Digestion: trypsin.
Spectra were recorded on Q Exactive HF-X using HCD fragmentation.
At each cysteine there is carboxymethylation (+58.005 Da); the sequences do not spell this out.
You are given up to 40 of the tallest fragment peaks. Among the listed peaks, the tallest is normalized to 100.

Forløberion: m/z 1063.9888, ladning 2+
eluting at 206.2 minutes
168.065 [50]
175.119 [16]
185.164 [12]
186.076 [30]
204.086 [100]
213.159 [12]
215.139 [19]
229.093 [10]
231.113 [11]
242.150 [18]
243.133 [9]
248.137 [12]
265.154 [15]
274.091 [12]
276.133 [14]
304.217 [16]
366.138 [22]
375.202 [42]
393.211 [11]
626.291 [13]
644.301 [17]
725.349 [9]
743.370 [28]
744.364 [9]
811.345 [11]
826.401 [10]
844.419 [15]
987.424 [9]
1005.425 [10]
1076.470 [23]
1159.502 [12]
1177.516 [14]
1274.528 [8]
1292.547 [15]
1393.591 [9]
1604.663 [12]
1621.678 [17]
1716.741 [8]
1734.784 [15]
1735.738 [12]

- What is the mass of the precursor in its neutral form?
  From (m/z − 1.00728) × 2 we get 2125.963 Da.

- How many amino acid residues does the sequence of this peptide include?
  Length: 18 residues.

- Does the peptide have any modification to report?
  Nope.

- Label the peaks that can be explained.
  [(265.15, "y(2)"), (393.21, "y(3)"), (243.13, "b(2)"), (644.30, "b(5)"), (743.37, "b(6)"), (844.42, "b(7)"), (1005.43, "b(8)"), (1076.47, "b(9)"), (1177.52, "b(10)"), (1292.55, "b(11)"), (1393.59, "b(12)"), (1621.68, "b(14)"), (811.35, "b(14)^2"), (375.20, "y(3)-18"), (626.29, "b(5)-18"), (826.40, "b(7)-18"), (987.42, "b(8)-18"), (1159.50, "b(10)-18"), (1274.53, "b(11)-18"), (1604.66, "b(14)-17"), (1716.74, "b(15)-18"), (215.14, "a(2)"), (229.09, "int. NN"), (242.15, "int. IQ"), (248.14, "int. QF-28"), (276.13, "int. QF")]

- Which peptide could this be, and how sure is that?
  EIYTHVTCATDTNNIQFV
How sure: 0.99

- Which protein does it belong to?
  Guanine nucleotide-binding protein G(o) subunit alpha (GNAO1, U3FYF4, Callithrix jacchus), residues 318 to 335.